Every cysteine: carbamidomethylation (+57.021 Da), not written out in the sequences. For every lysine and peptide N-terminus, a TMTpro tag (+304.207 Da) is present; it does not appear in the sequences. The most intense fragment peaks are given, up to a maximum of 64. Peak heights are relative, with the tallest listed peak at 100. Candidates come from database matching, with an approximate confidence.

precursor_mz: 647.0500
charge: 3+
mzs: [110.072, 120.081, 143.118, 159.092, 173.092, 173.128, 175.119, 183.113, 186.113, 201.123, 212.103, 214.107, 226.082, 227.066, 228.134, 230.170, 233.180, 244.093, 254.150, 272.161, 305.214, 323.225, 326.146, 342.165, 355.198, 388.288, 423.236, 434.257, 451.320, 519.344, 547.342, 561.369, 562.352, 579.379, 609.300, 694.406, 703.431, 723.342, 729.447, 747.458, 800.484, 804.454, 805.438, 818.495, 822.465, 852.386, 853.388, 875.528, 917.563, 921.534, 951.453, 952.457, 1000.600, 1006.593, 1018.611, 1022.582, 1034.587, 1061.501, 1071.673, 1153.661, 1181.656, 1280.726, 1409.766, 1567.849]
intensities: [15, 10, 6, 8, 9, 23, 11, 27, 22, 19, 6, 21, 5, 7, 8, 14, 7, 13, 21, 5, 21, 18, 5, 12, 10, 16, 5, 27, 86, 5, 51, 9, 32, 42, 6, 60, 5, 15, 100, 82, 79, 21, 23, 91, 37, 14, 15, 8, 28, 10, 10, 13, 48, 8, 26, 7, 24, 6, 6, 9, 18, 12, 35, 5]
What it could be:
#1 EIVTAVTVQDQK: 99%
PTMs: only the fixed ones; Monoisotopic mass: 1938.1283 Da; Error: -0.1 ppm; Cleavages seen: 10 of 11; Protein match: Titin (TTN, A0A9F5I8Y1); Position in protein: 29016-29027; Order taken from the database: V3-T4
Labelled peaks:
| m/z | ion |
|---|---|
| 451.320 | y1 |
| 579.379 | y2 |
| 694.406 | y3 |
| 822.465 | y4 |
| 921.534 | y5 |
| 1022.582 | y6 |
| 434.257 | b1 |
| 547.342 | b2 |
| 747.458 | b4 |
| 818.495 | b5 |
| 917.563 | b6 |
| 1018.611 | b7 |
| 561.369 | y2-H2O |
| 562.352 | y2-NH3 |
| 804.454 | y4-H2O |
| 805.438 | y4-NH3 |
| 729.447 | b4-H2O |
| 800.484 | b5-H2O |
| 1000.600 | b7-H2O |
| 519.344 | a2 |
| 173.092 | internal-TA |
| 173.128 | internal-VT-CO |
| 183.113 | internal-VT-H2O |
| 201.123 | internal-VT |
| 228.134 | internal-VQ |
| 244.093 | internal-QD |
| 254.150 | internal-VTA-H2O |
| 272.161 | internal-VTA |
| 305.214 | intact tag |

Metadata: The sample was sourced from Python bivittatus. Sample details: material: heart ventricle tissue; mixed: pooled feeding timepoints (TMT multiplex). Peptides were generated by digestion with trypsin. The instrument used was Q Exactive HF-X. Fragment m/z values are singly charged equivalents where a charge could be assigned, and as recorded otherwise.